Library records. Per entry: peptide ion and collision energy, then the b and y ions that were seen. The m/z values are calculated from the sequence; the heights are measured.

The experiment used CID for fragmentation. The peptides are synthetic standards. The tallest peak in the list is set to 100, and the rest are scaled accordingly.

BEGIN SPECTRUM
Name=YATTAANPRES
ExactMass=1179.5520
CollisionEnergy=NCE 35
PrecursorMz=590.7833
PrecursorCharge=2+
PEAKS
[673.326,100%] [y6]
[488.246,69%] [y4]
[602.289,53%] [y5]
[744.363,39%] [y7]
[473.741,35%] [b9^2+]
[946.459,28%] [y9]
[845.411,26%] [y8]
[538.262,22%] [b10^2+]
[508.240,21%] [b5]
[693.320,14%] [b7]
[235.092,11%] [y2]
[336.155,9%] [b3]
[579.277,8%] [b6]
[509.252,7%] [y10^2+]
[437.203,4%] [b4]
[391.194,3%] [y3]
[423.209,2%] [y8^2+]
[1017.496,2%] [y10]
[337.167,1%] [y6^2+]
END SPECTRUM

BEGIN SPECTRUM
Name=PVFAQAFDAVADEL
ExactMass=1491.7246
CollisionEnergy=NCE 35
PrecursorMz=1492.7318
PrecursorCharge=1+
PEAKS
[1046.531,100%] [b10]
[947.462,94%] [b9]
[876.425,72%] [b8]
[1117.568,50%] [b11]
[1232.595,47%] [b12]
[614.330,44%] [b6]
[761.398,44%] [b7]
[1361.637,39%] [b13]
[543.293,36%] [b5]
[950.447,17%] [y9]
[1078.505,14%] [y10]
[1149.542,14%] [y11]
[879.409,8%] [y8]
[1296.611,8%] [y12]
[1395.679,8%] [y13]
[546.277,6%] [y5]
[617.314,6%] [y6]
[732.341,6%] [y7]
END SPECTRUM

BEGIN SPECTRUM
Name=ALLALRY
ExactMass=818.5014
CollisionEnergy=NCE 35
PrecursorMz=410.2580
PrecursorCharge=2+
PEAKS
[635.388,100%] [y5]
[522.303,48%] [y4]
[185.128,37%] [b2]
[261.655,29%] [y4^2+]
[451.266,28%] [y3]
[298.213,22%] [b3]
[318.197,21%] [y5^2+]
[638.435,18%] [b6]
[369.250,16%] [b4]
[182.081,12%] [y1]
[319.721,5%] [b6^2+]
[338.182,5%] [y2]
[482.334,3%] [b5]
[374.739,2%] [y6^2+]
END SPECTRUM

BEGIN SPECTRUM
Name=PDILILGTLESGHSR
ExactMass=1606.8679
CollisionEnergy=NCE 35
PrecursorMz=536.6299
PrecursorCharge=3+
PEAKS
[698.401,100%] [y13^2+]
[641.859,95%] [y12^2+]
[585.317,94%] [y11^2+]
[472.233,80%] [y9^2+]
[528.775,67%] [y10^2+]
[672.306,41%] [y6]
[213.087,38%] [b2]
[755.915,37%] [y14^2+]
[326.171,36%] [b3]
[439.255,29%] [b4]
[552.339,28%] [b5]
[665.423,27%] [b6]
[543.263,25%] [y5]
[456.231,19%] [y4]
[393.199,16%] [y7^2+]
[943.459,14%] [y9]
[443.723,11%] [y8^2+]
[785.390,8%] [y7]
[262.151,6%] [y2]
[272.135,6%] [y5^2+]
[399.210,6%] [y3]
[722.445,6%] [b7]
[823.492,6%] [b8]
[1056.543,6%] [y10]
[673.869,5%] [b13^2+]
[886.438,5%] [y8]
[336.657,3%] [y6^2+]
[175.119,2%] [y1]
[200.109,2%] [y3^2+]
[936.576,1%] [b9]
[1169.627,1%] [y11]
END SPECTRUM

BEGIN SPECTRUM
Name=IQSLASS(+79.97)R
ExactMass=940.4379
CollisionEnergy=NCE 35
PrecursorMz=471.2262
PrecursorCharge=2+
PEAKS
[700.303,100%] [y6]
[242.150,59%] [b2]
[500.186,17%] [y4]
[613.271,11%] [y5]
[414.684,10%] [y7^2+]
[329.182,9%] [b3]
[442.266,9%] [b4]
[429.149,7%] [y3]
[513.303,3%] [b5]
[175.119,2%] [y1]
[342.117,2%] [y2]
[600.335,2%] [b6]
[767.333,1%] [b7]
[828.361,1%] [y7]
END SPECTRUM

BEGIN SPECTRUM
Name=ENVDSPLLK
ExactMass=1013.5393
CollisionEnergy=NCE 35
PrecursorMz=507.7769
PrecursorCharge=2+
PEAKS
[672.393,100%] [y6]
[557.366,62%] [y5]
[470.334,47%] [y4]
[771.461,22%] [y7]
[386.234,19%] [y7^2+]
[260.197,9%] [y2]
[458.188,8%] [b4]
[244.093,7%] [b2]
[343.161,7%] [b3]
[147.113,6%] [y1]
[373.281,2%] [y3]
[443.256,2%] [y8^2+]
[868.441,2%] [b8]
END SPECTRUM